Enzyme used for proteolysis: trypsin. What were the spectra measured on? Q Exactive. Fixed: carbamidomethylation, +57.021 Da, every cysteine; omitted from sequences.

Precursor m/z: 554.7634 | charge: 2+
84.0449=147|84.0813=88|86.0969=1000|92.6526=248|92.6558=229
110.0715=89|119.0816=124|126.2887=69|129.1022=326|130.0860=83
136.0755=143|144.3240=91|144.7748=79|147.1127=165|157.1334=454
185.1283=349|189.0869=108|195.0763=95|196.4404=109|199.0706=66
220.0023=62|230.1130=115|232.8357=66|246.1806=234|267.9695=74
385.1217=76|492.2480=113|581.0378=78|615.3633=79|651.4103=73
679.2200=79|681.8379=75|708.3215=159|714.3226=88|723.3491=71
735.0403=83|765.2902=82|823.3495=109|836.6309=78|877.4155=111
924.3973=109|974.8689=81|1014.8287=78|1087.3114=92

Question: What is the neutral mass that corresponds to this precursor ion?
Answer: The m/z less the proton mass (1.00728), all multiplied by 2, is 1107.512 Da.

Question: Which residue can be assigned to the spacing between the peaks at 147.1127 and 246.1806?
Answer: The peaks are 99.0679 apart, matching valine (V) with residue mass 99.0684.

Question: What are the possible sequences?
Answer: LATDTDMDVK, probability 0.99

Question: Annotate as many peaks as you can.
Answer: y1 (147.1127) | y2 (246.1806) | y4 (492.2480) | y6 (708.3215) | y7 (823.3495) | y8 (924.3973) | b2 (185.1283) | y1-H2O (129.1022) | y1-NH3 (130.0860) | a2 (157.1334) | Imm-K-NH3 (84.0813) | Imm-L/I (86.0969)

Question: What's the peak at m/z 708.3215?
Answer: For m/z 708.3215, the assignment is y6: the last 6 residues (TDMDVK), charge 1+.

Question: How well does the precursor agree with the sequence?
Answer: Theoretical m/z = 554.7632, thus error = +0.4 ppm.

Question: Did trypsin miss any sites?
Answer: Missed cleavages: none.

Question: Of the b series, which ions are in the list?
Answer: b2.